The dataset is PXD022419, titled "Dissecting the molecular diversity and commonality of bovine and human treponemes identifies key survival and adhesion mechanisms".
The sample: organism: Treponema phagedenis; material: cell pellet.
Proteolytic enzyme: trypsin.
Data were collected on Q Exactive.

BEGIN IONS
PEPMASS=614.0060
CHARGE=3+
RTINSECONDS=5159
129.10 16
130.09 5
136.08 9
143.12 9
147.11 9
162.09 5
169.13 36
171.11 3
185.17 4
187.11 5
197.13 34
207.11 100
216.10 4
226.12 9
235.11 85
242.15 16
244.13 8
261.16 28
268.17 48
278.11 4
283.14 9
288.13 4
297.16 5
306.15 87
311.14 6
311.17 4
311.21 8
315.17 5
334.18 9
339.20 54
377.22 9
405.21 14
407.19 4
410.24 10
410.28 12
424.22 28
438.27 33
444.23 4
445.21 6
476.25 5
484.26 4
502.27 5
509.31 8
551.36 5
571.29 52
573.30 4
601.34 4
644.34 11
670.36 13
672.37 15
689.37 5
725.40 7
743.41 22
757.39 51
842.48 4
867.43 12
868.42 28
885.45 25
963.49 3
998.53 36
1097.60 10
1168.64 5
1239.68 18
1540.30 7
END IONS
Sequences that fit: {"SFAVPVAAVIQSVFYNK": "secure, 99%"}
Mods: none; Chemical formula: C88H134N20O23; Monoisotopic mass: 1838.9931 Da; Intensity explained: 91%; Bonds covered: 15 of 16; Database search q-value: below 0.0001; Protein: Probable sugar-binding periplasmic protein (FUT82_15225, A0A0B7GUY2); Observed mass: 1838.996 Da; Residues the ladder does not order: S1-F2
Fragment ions:
147.11: y1
261.16: y2
424.22: y3
571.29: y4
670.36: y5
757.39: y6
885.45: y7
998.53: y8
1097.60: y9
1168.64: y10
1239.68: y11
235.11: b2
306.15: b3
405.21: b4
502.27: b5
601.34: b6
672.37: b7
743.41: b8
842.48: b9
129.10: y1-18
130.09: y1-17
244.13: y2-17
407.19: y3-17
867.43: y7-18
868.42: y7-17
288.13: b3-18
484.26: b5-18
725.40: b8-18
207.11: a2
377.22: a4
143.12: internal AV-28
169.13: internal VP-28
171.11: internal AV
187.11: internal SV
197.13: internal VP
216.10: internal QS
242.15: internal IQ
268.17: internal AVP
278.11: internal YN
283.14: internal FY-28
297.16: internal QSV-18
311.14: internal FY
315.17: internal QSV
334.18: internal SVF
339.20: internal PVAA
438.27: internal PVAAV
551.36: internal PVAAVI
136.08: imm. Y